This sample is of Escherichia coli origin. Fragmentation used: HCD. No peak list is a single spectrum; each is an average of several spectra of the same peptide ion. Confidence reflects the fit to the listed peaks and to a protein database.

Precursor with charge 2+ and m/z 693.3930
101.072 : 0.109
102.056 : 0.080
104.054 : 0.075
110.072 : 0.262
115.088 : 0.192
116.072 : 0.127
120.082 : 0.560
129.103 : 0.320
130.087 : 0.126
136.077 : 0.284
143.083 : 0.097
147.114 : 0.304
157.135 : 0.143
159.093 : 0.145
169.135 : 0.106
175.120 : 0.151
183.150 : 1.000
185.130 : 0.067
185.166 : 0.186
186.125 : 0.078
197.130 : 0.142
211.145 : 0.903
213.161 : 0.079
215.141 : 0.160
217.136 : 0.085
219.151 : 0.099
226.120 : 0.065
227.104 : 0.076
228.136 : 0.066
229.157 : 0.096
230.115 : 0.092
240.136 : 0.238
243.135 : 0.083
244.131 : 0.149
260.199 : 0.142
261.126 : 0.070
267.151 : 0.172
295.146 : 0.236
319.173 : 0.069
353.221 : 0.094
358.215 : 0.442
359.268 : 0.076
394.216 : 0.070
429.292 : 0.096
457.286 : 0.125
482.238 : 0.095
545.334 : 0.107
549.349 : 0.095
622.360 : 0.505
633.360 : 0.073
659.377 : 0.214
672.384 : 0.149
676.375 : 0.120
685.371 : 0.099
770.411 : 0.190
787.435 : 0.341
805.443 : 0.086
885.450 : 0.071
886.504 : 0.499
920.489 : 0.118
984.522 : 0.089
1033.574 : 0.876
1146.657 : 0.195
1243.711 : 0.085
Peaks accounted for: y1 (147.114), y2 (260.199), y3 (359.268), y5 (545.334), y6 (659.377), y7 (787.435), y8 (886.504), y9 (1033.574), y10 (1146.657), y11 (1243.711), y11^2 (622.360), b1 (143.083), b2 (240.136), b3 (353.221), y1-H2O (129.103), y1-NH3 (130.087), y7-NH3 (770.411), a1 (115.088), internal PLF (358.215), internal PLFV (457.286), Q immonium (101.072), E immonium (102.056), F immonium (120.082)
Best candidate: (+43.01)-VPLFVQNGEVIK
Assignment confidence: 0.99
Modifications: carbamylation on the N-terminus; Molecular formula: C64H104N16O18; Calculated mass: 1384.7715 Da; Matched intensity: 48%; Backbone bonds with an ion: 10 of 11; Order taken from the database: G8-E9